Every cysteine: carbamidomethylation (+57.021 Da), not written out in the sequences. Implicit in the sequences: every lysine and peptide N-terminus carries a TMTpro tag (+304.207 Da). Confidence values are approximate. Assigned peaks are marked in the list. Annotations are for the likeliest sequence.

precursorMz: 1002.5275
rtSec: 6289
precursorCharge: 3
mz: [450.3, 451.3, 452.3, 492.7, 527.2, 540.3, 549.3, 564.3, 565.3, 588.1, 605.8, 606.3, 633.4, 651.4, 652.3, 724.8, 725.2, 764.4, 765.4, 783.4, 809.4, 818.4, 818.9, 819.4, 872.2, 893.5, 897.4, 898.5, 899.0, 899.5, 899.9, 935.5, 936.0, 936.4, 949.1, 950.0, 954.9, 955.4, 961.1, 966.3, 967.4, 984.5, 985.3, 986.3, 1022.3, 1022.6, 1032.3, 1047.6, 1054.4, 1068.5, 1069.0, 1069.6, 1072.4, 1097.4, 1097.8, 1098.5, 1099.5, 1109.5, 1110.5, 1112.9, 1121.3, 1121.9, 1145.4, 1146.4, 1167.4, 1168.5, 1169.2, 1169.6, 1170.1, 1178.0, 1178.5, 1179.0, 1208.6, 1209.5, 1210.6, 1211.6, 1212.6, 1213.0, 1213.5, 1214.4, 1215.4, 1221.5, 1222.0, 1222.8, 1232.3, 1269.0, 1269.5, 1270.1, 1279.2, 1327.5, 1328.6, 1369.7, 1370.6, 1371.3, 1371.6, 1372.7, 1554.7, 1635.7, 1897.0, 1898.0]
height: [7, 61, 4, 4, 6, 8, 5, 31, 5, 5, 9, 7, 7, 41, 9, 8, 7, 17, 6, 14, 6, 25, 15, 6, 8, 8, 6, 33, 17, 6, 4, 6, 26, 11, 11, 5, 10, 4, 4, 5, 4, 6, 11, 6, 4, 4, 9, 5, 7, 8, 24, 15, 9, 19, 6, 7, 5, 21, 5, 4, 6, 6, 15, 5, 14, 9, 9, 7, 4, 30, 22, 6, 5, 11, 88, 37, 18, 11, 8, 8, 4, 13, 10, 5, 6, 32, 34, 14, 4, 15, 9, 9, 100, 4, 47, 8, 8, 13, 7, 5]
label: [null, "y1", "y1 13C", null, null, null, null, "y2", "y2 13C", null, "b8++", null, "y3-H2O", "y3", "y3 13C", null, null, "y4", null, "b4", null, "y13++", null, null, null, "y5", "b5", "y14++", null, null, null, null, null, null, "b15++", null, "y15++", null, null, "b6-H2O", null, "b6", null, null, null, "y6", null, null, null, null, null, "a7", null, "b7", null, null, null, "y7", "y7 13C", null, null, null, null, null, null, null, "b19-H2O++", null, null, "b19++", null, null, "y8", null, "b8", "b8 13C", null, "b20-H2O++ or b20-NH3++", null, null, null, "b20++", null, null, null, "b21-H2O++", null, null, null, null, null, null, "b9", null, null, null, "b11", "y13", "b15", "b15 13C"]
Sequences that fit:
1) ETTFNSLLCPSGGEVSEELSLK	high
Mods: only the fixed ones; Chemical formula: C118[13C]14H215N27[15N]4O45S; Precursor mass error: +1.5 ppm; Matched intensity: 55%; Cleavages seen: 15 of 21; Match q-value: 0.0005

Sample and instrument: Sample from Macaca mulatta. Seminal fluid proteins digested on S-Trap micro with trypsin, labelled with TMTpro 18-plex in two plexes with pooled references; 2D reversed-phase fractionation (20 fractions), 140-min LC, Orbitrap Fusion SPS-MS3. The proteins had been digested by trypsin. The peptides were measured on Orbitrap Fusion. Fragment m/z values are accurate only to about 0.5.